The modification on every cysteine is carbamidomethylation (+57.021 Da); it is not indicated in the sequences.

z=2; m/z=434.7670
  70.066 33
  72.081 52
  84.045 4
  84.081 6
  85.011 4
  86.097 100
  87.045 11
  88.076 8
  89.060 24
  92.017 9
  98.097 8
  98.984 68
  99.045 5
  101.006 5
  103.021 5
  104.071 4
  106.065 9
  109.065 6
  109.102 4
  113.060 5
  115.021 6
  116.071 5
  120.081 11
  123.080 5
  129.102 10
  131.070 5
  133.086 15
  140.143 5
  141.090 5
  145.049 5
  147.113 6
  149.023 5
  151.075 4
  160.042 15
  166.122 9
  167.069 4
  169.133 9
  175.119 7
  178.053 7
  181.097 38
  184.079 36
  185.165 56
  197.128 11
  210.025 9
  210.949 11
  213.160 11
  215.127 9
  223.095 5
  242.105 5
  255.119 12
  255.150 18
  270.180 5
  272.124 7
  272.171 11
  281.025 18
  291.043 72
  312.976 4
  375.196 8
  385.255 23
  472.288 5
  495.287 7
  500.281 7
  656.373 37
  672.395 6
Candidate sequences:
#1 LVGVDLPR, 0.99
Elemental formula: C39H69N11O11
Precursor mass error: +1.9 ppm
Matched intensity: 37%
Bond coverage: 6 of 7
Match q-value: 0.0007
Protein match: Small ribosomal subunit protein uS13 (rpsM, A0QSL5)
Residues: 4-11
Residues the ladder does not order: L1-V2
Explained peaks:
86.097 → imm. L/I
185.165 → a2
72.081 → imm. V
656.373 → y6
70.066 → imm. P
385.255 → y3
213.160 → b2
272.171 → y2
175.119 → y1
500.281 → y4
272.124 → int GVD
270.180 → b3

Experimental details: Taxon: Mycolicibacterium smegmatis MC2 155. Sample conditions: strain: MC2155; treatment: anti-FLAG co-immunoprecipitation. Protease used: trypsin. These spectra were measured on Q Exactive.